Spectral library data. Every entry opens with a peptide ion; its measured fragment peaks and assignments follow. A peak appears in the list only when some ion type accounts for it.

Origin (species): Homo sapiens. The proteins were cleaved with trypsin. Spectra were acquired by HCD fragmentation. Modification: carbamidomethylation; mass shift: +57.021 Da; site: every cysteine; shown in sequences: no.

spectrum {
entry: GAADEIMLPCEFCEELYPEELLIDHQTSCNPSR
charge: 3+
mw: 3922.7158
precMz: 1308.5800
peak_mz Abundance label
315.131 10 b4
316.114 5 internal ADE
358.162 11 internal DEI
359.204 9 y3
387.135 11 internal PCE
444.172 13 b5
529.262 11 a6
534.201 9 internal PCEF
539.247 11 b6-H2O
557.259 24 b6
670.300 12 b7-H2O
688.293 43 b7
783.370 8 b8-H2O
801.375 23 b8
821.359 12 y7
823.268 10 internal PCEFCE
948.453 16 y16 2+
949.424 16 y8
1086.472 43 y9
1201.503 33 y10
1295.569 5 y21 2+
1314.580 18 y11
1427.660 12 y12
1540.726 12 y13
1553.179 8 y25-H2O 2+
1553.667 21 y25-NH3 2+
1562.167 100 y25 2+
1618.717 13 y26 2+
1684.218 11 y27 2+
1877.856 8 y16-H2O
1878.874 12 y16-NH3
1895.903 83 y16
2058.948 21 y17
2172.002 8 y18
}
Reliability: confident

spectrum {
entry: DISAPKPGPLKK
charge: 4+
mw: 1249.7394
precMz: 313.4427
peak_mz Abundance label
127.086 2 internal PG-CO
129.102 89 y1-H2O
130.086 5 y1-NH3
131.081 69 internal SA-CO
141.066 2 internal SA-H2O
147.113 7 y1
155.081 6 internal PG
159.076 17 internal SA
183.149 3 internal PL-CO
201.123 83 a2
211.144 2 internal PL
213.811 2 y6 3+
226.155 39 internal PK
229.118 4 b2
242.186 2 internal LK
243.175 3 y4 2+
252.134 5 internal PGP
257.197 3 y2-H2O
268.165 3 internal GPL
271.686 1 y5 2+
275.207 8 y2
288.860 18 y8 3+
320.212 16 y6 2+
339.238 6 internal PLK
365.217 14 internal PGPL
380.228 3 internal PKPG
384.260 7 y7 2+
388.291 3 y3
396.259 3 internal GPLK
432.786 20 y8 2+
468.304 3 y9 2+
485.343 10 y4
493.312 18 internal PGPLK
542.365 12 y5
590.365 1 internal PKPGPL
639.417 100 y6
767.511 4 y7
864.564 2 y8
}
Reliability: confident

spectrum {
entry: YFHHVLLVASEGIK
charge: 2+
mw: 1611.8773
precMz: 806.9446
peak_mz Abundance label
110.072 79 imm(H)
120.081 10 imm(F)
129.102 25 y1-H2O
130.086 21 y1-NH3
136.076 10 imm(Y)
147.113 39 y1
209.140 11 internal HV-CO
237.134 25 internal HV
274.105 8 internal SEG
275.126 24 internal HH
317.219 29 y3
430.188 30 b3-H2O
448.198 100 b3
533.289 9 y5
557.263 39 a4
583.351 11 y11 2+
585.259 40 b4
604.330 32 y6
651.881 84 y12 2+
656.332 18 a5
677.351 21 b12 2+
684.325 41 b5
703.398 23 y7
797.403 23 b6
798.436 25 precursor-NH3 2+
816.484 29 y8
910.497 23 b7
929.570 88 y9
1009.562 23 b8
1028.638 79 y10
1165.696 78 y11
}
Reliability: confident

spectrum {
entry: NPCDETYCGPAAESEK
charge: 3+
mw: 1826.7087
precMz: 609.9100
peak_mz Abundance label
102.055 3 imm(E)
127.087 3 internal GP-CO
129.102 11 y1-H2O
130.086 4 y1-NH3
133.043 33 imm(C(cam))
136.076 100 imm(Y)
141.102 3 internal PA-CO
147.113 8 y1
155.081 6 internal GP
169.097 5 internal PA
218.059 2 internal CG
226.119 3 internal GPA
240.134 4 internal PAA
258.089 4 internal PC
363.187 12 y3
366.182 32 y7 2+
369.177 2 internal PAAE
373.118 6 internal PCD
394.692 2 y8 2+
474.222 3 y4-H2O
474.706 5 y9 2+
487.158 4 b4
492.229 10 y4
502.158 8 internal PCDE
563.267 17 y5
598.189 2 b5-H2O
616.201 7 b5
634.304 17 y6
689.252 3 a6
699.239 22 b6-H2O
717.251 27 b6
731.357 36 y7
788.378 42 y8
862.306 2 b7-H2O
863.292 5 b7-NH3
880.314 2 b7
948.408 13 y9
}
Reliability: confident